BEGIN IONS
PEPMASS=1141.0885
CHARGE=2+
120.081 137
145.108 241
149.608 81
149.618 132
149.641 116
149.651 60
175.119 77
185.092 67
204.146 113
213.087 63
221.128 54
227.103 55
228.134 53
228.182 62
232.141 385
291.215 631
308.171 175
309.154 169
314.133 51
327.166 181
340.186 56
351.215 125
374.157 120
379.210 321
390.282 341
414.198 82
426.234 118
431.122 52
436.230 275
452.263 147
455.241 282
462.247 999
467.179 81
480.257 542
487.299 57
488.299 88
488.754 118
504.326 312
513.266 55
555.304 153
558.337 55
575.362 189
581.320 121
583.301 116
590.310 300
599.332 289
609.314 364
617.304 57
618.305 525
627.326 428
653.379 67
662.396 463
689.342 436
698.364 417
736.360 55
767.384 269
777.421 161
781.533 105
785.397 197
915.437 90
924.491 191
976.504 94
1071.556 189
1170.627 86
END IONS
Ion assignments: 291.22: y1; 390.28: y2; 504.33: y3; 575.36: y4; 662.40: y5; 777.42: y6; 924.49: y7; 1071.56: y8; 1170.63: y9; 232.14: b1; 379.21: b2; 480.26: b3; 627.33: b4; 698.36: b5; 785.40: b6; 487.30: y3-NH3; 558.34: y4-NH3; 462.25: b3-H2O; 609.31: b4-H2O; 767.38: b6-H2O; 204.15: a1; 351.22: a2; 452.26: a3; 599.33: a4; 185.09: internal-SP; 228.13: internal-QV; 309.15: internal-PTQ-H2O; 327.17: internal-PTQ; 414.20: internal-SPTQ; 426.23: internal-PTQV; 120.08: imm(F); 145.11: intact tag
Rank 1: (+144.10)-SFTFASPTQVFFDSANVK(+144.10) - 99%
PTMs: an iTRAQ 4-plex tag on the N-terminus and an iTRAQ 4-plex tag on K18
Chemical formula: C101[13C]6H157N23[15N]2O30
Calculated monoisotopic mass: 2280.1670 Da
Cleavages seen: 15 of 17
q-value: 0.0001

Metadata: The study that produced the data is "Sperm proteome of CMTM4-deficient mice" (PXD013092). Species of origin: Mus musculus. Experimental condition: material: sperm; itraq mix: Cmtm4 knockout and wild type. Enzymatic digestion was performed using trypsin. The instrument used was Q Exactive.